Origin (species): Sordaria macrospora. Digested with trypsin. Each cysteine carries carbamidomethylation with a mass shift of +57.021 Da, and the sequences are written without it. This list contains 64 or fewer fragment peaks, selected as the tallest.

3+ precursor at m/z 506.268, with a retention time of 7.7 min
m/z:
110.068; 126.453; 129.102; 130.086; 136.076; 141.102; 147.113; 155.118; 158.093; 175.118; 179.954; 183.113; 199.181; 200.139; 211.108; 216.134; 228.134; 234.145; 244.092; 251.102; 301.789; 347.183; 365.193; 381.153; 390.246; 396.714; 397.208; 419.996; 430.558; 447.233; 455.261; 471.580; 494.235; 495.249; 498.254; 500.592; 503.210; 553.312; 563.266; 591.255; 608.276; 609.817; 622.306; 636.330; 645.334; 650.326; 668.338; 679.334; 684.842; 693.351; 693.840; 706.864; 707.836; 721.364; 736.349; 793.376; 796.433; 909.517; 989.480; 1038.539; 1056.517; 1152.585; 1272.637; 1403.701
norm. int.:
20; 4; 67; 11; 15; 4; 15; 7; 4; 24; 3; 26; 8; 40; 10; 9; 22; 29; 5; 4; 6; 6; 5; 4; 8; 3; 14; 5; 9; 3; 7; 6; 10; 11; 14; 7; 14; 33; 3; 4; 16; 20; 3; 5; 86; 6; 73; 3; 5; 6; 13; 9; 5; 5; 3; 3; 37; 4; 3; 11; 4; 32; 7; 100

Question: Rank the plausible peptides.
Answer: NLHNEIKDYSKR 99%

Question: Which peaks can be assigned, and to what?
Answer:
- 175.118: y1
- 390.246: y3
- 553.312: y4
- 668.338: y5
- 796.433: y6
- 909.517: y7
- 455.261: y7^2
- 1152.585: y9
- 645.334: y10^2
- 430.558: y10^3
- 228.134: b2
- 365.193: b3
- 608.276: b5
- 721.364: b6
- 158.093: y1-17
- 650.326: y5-18
- 1272.637: y10-17
- 636.330: y10-18^2
- 211.108: b2-17
- 347.183: b3-18
- 591.255: b5-17
- 200.139: a2
- 500.592: precursor-17^3
- 216.134: SK internal
- 244.092: NE internal
- 251.102: YS internal
- 381.153: HNE internal
- 494.235: LHNE internal
- 110.068: imm. H
- 136.076: imm. Y